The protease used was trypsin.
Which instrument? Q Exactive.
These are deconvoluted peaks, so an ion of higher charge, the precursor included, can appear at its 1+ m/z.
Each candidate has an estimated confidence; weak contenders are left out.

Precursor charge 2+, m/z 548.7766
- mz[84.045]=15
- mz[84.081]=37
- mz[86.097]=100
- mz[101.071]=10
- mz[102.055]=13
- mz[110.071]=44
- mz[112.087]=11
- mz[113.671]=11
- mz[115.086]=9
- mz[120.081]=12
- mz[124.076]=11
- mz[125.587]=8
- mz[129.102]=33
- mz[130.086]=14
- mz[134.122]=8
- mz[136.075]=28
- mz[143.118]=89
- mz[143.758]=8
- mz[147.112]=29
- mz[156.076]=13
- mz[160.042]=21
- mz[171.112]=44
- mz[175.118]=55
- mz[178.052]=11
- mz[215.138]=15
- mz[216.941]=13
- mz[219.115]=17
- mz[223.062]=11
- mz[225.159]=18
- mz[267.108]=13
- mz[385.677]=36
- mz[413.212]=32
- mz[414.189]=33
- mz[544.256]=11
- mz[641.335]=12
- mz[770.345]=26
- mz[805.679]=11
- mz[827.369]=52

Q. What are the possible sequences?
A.
- GLVGPEMHEK [almost certain]

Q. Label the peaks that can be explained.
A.
| m/z | ion |
|---|---|
| 84.045 | imm. E-H2O |
| 84.081 | imm. K-NH3 |
| 86.097 | imm. L/I |
| 102.055 | imm. E |
| 110.071 | imm. H |
| 129.102 | y1-H2O |
| 130.086 | y1-NH3 |
| 143.118 | a2 |
| 147.112 | y1 |
| 171.112 | b2 |
| 267.108 | int HE |
| 385.677 | y6^2 |
| 413.212 | y3 |
| 414.189 | y7^2 |
| 544.256 | y4 |
| 770.345 | y6 |
| 827.369 | y7 |

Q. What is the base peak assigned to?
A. At m/z 86.097 the ion is imm. L/I, which denotes the immonium ion of leucine or isoleucine.

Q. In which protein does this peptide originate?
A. Plectin (Plec, P30427), residues 3225 to 3234 (other genes whose proteins hold it: 1).

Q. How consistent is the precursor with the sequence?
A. Compared with the calculated m/z (548.7764), the error amounts to +0.3 ppm.

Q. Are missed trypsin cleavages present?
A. No site was missed.